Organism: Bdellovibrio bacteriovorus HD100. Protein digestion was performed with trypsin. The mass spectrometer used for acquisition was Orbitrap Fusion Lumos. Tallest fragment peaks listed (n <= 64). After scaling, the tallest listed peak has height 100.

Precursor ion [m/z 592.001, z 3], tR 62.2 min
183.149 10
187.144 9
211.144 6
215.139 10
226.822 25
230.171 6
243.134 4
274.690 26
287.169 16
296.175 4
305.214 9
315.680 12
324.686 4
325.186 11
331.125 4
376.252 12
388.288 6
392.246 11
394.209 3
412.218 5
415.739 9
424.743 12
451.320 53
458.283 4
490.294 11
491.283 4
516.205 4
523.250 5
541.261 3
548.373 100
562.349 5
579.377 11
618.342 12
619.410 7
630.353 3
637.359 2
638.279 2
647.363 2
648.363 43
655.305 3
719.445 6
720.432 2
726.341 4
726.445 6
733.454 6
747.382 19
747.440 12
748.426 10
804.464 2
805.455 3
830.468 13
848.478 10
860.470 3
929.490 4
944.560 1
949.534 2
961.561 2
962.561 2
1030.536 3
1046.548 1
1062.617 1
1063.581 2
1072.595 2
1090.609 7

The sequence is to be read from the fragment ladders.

Precursor m/z 592.001 at 3+ works out to 1772.981 Da neutral mass.

y series, read from the C-terminus, beginning at water plus a proton (19.018):
y1 451.320: +432.302 = K(+304.21)
y2 579.377: +128.057 = Q
y3 726.445: +147.068 = F
Going from the last y ion to the whole peptide (MH+): 1047.54 = residues left unassigned

Take a proton (1.007) as the start and read the b series from the N-terminus:
b1 392.246: +391.239 = S with the terminal +304.21
b3 618.342: +226.096 = a gap, perhaps E + P
b4 747.382: +129.040 = E
b5 860.470: +113.088 = L/I

Between the cleavages of b 860.470 and y 726.445, by the precursor mass: 188.08 = a gap, perhaps G + M, or S + T

Sequence with mass gaps: [TMTpro]-S[gap 226.096]EL[gap 188.08]FQK[TMTpro]. L stands for leucine or isoleucine, which have the same mass.

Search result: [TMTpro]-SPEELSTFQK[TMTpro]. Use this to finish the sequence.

226.096 = PE (calculated 226.095)
188.08 = ST (calculated 188.080)
Calculated mass 1772.981 Da; observed 1772.981 Da.

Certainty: 0.99
Labelled peaks:
451.320 y1
579.377 y2
726.445 y3
392.246 b1
618.342 b3
747.382 b4
860.470 b5
562.349 y2-17
929.490 b6-18
1030.536 b7-18
305.214 whole tag